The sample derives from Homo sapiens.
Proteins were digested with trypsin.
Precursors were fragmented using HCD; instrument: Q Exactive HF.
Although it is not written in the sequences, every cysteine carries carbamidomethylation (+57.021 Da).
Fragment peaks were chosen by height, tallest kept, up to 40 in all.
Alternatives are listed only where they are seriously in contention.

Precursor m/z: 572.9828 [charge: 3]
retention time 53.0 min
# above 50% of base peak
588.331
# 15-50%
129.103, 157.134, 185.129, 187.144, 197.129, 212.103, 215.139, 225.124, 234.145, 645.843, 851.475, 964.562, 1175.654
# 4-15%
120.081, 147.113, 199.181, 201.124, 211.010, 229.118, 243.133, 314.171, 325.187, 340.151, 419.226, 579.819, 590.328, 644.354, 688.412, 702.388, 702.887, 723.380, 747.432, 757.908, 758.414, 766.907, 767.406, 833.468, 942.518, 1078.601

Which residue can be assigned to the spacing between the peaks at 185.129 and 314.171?
A gap of 129.042 fits glutamate (E), residue mass 129.043.

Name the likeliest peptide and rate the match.
  ALELDPNLYRIGQSK, very strong, 99%

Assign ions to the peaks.
147.113 y1+ +K, 234.145 y2+ +S, 419.226 y4+ +GQ, 688.412 y6+ +RI, 851.475 y7+ +Y, 964.562 y8+ +L, 1078.601 y9+ +N, 1175.654 y10+ +P, 588.331 y10++, 645.843 y11++ +D, 702.388 y12++ +L, 766.907 y13++ +E, 185.129 b2+ +AL, 314.171 b3+ +E, 129.103 y1-H2O+, 833.468 y7-H2O+, 579.819 y10-NH3++, 757.908 y13-H2O++, 157.134 a2+, 201.124 internal-LD-CO, 212.103 internal-PN, 215.139 internal-LE-CO, 225.124 internal-LE-H2O, 229.118 internal-LD, 243.133 internal-LE, 325.187 internal-PNL, 644.354 internal-PNLYR, 702.887 y12++ iso1, 767.406 y13++ iso1

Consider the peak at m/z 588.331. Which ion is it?
The peak at m/z 588.331 is assigned to y10++, which represents the last 10 residues (PNLYRIGQSK), charge 2+.